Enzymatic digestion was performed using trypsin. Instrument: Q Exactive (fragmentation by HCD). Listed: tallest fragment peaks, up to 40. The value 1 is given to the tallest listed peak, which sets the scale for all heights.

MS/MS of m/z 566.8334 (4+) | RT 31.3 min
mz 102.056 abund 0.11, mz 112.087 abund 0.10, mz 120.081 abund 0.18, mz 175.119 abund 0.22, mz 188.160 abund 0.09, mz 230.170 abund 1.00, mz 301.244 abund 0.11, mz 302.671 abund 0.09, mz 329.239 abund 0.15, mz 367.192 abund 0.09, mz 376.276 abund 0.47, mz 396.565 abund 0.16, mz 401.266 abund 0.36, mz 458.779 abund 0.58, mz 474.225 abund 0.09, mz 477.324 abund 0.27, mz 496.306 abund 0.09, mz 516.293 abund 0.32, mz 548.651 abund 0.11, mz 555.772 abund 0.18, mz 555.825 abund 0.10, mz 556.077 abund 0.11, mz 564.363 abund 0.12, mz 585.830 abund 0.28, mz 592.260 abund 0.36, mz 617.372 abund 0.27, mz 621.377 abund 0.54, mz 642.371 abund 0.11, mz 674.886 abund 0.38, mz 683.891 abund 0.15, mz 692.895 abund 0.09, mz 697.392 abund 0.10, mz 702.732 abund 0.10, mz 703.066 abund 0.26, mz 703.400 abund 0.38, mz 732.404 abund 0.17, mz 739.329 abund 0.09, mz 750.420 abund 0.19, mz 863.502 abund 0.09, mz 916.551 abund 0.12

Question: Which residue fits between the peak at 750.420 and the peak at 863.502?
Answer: The two peaks differ by 113.082; this matches leucine or isoleucine (L/I), residue mass 113.084.

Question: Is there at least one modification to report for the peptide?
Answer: Yes, it is modified: a TMT 6/10/11-plex tag on the N-terminus, a TMT 6/10/11-plex tag on K2 and a TMT 6/10/11-plex tag on K14.

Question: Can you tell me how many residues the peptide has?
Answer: It contains 14 residues.

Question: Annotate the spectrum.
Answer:
mz,ion
230.170,tag ion
458.779,b4^2
621.377,y4
376.276,y1
674.886,y10^2
401.266,b3^2
516.293,b5^2
585.830,b6-17^2
617.372,y9^2
477.324,y2
750.420,y5
732.404,y11^2
396.565,b6^3
329.239,b1
916.551,b4
642.371,b7-17^2
301.244,a1
102.056,E immonium
548.651,b10^3
112.087,R-17 immonium
863.502,y6
692.895,b8-17^2

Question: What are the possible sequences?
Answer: [+229.1629]-VK[+229.1629]DDDRITLEGSTK[+229.1629]
Match confidence: almost certain

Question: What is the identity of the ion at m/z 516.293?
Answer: The signal at m/z 516.293 corresponds to b5^2, namely the first 5 residues (VKDDD), charge 2+.

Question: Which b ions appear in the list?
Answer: b1, b3, b4, b5, b6 and b10.

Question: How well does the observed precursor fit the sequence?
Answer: That is an error of +2.3 ppm, since the calculated m/z is 566.8321.

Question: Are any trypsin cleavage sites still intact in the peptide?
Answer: The peptide has 2, after K2 and R6.